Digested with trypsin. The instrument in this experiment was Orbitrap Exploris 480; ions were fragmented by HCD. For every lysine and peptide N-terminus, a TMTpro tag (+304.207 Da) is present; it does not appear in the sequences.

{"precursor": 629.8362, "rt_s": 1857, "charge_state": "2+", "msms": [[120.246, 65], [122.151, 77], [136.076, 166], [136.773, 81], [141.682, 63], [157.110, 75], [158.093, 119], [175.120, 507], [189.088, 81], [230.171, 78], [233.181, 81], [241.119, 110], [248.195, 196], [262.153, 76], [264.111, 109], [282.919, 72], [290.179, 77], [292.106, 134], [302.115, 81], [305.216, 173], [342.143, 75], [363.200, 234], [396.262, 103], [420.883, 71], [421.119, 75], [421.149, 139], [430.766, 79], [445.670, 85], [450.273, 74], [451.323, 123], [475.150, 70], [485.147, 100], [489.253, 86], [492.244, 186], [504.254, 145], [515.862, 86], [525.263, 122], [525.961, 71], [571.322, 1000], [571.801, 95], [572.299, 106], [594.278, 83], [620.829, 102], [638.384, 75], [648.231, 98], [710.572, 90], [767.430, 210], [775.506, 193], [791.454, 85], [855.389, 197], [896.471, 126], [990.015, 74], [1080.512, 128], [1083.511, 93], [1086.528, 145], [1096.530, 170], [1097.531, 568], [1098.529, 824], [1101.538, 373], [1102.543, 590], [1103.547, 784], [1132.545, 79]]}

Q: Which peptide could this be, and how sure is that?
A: VYAEETSR [very high, 99%]

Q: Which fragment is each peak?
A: Imm-Y 136.076, y(1)-H2O 157.110, y(1)-NH3 158.093, y(1) 175.120, y(2) 262.153, whole tag 305.216, y(3) 363.200, y(4) 492.244, precursor-H2O++ 620.829, b(3) 638.384, b(4) 767.430, y(7) 855.389, b(5) 896.471

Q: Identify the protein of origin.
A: NAC-alpha domain-containing protein 1 (Nacad, Q5SWP3), residues 1088 to 1095.

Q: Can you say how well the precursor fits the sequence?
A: Against the calculated m/z of 629.8336, the error is +4.2 ppm.

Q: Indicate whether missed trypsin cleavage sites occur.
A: None were missed.

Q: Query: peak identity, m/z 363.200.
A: Ion y(3) is the peak at m/z 363.200: the last 3 residues (TSR), charge 1+.